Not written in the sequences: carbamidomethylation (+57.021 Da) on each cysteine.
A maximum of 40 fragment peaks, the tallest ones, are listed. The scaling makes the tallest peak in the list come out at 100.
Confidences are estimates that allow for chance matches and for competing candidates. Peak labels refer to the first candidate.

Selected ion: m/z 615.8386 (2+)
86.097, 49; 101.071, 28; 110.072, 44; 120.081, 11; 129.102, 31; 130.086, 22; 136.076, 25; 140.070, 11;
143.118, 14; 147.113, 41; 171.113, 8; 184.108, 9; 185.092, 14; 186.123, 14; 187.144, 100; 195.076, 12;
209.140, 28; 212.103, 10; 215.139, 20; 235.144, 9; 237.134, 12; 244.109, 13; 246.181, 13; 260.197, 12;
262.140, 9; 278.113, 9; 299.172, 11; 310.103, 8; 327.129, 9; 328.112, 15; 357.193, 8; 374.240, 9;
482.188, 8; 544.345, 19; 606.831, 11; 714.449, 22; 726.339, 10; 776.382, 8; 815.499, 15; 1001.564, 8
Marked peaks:
147.11: y1
246.18: y2
374.24: y3
544.35: y5
714.45: y7
815.50: y8
1001.56: y10
129.10: y1-H2O
130.09: y1-NH3
212.10: b2-H2O
327.13: b3-H2O
328.11: b3-NH3
726.34: b8-H2O
101.07: a1
606.83: p-H2O^2+
299.17: internal GLQ
86.10: imm L/I
Candidate: QTDATGLGLQVK
Reliability: high
PTMs: none
Explained intensity: 44%
Bond coverage: 7 of 11
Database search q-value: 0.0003
Measured neutral mass: 1229.663 Da
Residues whose order the peaks leave open: Q1-T2, D3-A4, G6-L7, G8-L9

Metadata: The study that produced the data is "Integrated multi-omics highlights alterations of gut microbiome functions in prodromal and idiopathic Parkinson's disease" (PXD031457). Experimental condition: organism: human gut metagenome; material: feces. The proteins had been digested by trypsin. These spectra were measured on Q Exactive HF.